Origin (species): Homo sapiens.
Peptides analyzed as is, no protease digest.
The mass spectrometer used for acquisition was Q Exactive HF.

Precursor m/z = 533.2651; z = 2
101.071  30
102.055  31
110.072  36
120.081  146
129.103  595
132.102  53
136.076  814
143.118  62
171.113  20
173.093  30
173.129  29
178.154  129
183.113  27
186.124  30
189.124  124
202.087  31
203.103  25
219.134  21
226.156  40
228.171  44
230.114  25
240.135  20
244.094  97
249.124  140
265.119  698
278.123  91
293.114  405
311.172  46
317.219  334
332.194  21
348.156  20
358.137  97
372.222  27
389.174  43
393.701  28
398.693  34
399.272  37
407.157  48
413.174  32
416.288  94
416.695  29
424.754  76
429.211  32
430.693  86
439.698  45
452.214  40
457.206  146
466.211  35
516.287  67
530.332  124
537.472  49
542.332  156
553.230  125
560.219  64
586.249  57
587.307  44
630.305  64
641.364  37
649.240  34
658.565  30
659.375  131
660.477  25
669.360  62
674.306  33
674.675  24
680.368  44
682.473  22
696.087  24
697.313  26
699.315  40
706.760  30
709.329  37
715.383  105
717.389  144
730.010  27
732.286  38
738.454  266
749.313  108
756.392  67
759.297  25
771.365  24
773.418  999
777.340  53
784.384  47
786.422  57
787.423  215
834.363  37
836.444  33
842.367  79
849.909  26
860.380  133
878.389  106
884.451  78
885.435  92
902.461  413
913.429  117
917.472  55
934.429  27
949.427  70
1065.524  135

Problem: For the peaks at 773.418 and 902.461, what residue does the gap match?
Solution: For a gap of 129.043, the match is glutamate (E), with residue mass 129.043.

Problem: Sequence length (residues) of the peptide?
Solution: Length: 9 residues.

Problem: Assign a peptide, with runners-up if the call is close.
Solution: YENENVKGL (99%)

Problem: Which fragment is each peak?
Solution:
| m/z | ion |
|---|---|
| 102.06 | imm. E |
| 132.10 | y1 |
| 136.08 | imm. Y |
| 171.11 | y2-H2O |
| 186.12 | internal KG |
| 189.12 | y2 |
| 228.17 | internal VK |
| 244.09 | internal EN |
| 265.12 | a2 |
| 293.11 | b2 |
| 317.22 | y3 |
| 358.14 | internal NEN |
| 407.16 | b3 |
| 416.29 | y4 |
| 430.69 | b7-NH3++ |
| 457.21 | internal NENV |
| 530.33 | y5 |
| 641.36 | y6-H2O |
| 659.38 | y6 |
| 732.29 | b6-NH3 |
| 749.31 | b6 |
| 756.39 | y7-NH3 |
| 773.42 | y7 |
| 860.38 | b7-NH3 |
| 884.45 | y8-H2O |
| 885.44 | y8-NH3 |
| 902.46 | y8 |
| 934.43 | b8 |
| 1065.52 | p |